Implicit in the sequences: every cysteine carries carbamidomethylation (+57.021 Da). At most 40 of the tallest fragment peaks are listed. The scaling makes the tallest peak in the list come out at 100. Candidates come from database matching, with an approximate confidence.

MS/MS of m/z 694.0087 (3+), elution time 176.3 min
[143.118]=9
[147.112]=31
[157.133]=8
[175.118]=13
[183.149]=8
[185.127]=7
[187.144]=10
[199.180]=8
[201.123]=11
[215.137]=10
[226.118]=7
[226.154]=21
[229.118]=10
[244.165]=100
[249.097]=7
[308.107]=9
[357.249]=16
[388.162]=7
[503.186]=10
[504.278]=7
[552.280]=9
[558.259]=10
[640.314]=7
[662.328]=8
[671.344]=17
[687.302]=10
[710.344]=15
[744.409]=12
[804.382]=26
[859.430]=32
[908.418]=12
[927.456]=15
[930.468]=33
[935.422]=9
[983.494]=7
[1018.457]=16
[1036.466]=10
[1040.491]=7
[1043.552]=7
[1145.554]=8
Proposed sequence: KFLDGNEMTLADCNLLPK at M+1 [0.90]
Formula: C90H147N23O29S2 | Theoretical neutral mass: 2078.0176 Da | Share of listed intensity explained: 68% | Bond coverage: 10 of 17 | Protein: Chloride intracellular channel protein 4 (CLIC4, Q9Y696) | Residues: 177-194 | Residues the ladder does not order: K1-D4, G5-E7, C13-L15
Interpreted peaks: y1 (147.112); int. LA-CO (157.133); int. LA (185.127); int. TL-CO (187.144); int. LD-CO (201.123); int. TL (215.137); y2-H2O (226.154); int. LD (229.118); y2 (244.165); y3 (357.249); int. CNL (388.162); int. DCNL (503.186); b4 (504.278); y6 (744.409); b7 (804.382); y7 (859.430); y8 (930.468); b8 (935.422); b9-H2O (1018.457); b9 (1036.466); y9 (1043.552)

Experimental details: The sample is from Homo sapiens. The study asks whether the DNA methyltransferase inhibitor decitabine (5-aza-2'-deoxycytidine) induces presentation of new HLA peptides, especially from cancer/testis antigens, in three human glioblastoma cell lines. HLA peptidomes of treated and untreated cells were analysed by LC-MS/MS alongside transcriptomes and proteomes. Sample conditions: material: glioblastoma cell line cells. Fragmentation | HCD.